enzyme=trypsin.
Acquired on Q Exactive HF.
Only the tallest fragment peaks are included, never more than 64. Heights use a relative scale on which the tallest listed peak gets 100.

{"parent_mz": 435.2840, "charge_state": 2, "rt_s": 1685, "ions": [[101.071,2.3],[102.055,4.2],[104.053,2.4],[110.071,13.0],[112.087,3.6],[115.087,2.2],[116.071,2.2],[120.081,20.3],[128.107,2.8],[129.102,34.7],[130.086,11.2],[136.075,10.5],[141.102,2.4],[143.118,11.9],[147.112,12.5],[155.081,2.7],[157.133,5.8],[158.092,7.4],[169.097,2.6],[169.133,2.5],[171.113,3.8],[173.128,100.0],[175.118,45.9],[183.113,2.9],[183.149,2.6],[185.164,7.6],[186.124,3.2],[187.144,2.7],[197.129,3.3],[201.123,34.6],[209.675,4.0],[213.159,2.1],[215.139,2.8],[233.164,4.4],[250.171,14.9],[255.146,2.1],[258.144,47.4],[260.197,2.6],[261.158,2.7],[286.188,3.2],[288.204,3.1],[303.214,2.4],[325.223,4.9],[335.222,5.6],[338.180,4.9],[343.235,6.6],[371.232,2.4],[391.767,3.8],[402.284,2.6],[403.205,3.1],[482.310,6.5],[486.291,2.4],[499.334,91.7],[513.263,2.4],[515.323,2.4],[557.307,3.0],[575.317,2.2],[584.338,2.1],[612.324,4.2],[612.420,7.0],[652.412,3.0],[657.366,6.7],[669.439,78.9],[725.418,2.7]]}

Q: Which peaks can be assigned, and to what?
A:
175.12 y1 +R
303.21 y2 +K
402.28 y3 +V
499.33 y4 +P
250.17 y4^2
612.42 y5 +L
669.44 y6 +G
335.22 y6^2
391.77 y7^2 +L
201.12 b2 +SL
258.14 b3 +G
371.23 b4 +L
158.09 y1-NH3
286.19 y2-NH3
482.31 y4-NH3
652.41 y6-NH3
183.11 b2-H2O
173.13 a2
343.24 a4
143.12 internal-LG-CO
169.13 internal-PV-CO
171.11 internal-LG
197.13 internal-PV
325.22 internal-PVK
112.09 imm. R-NH3

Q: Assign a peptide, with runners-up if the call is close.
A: SLGLPVKR [99%]

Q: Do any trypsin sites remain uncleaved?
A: Yes, 1: after K7.

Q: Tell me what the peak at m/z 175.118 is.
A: mz=175.118; ion=y1; description=the last residue (R), charge 1+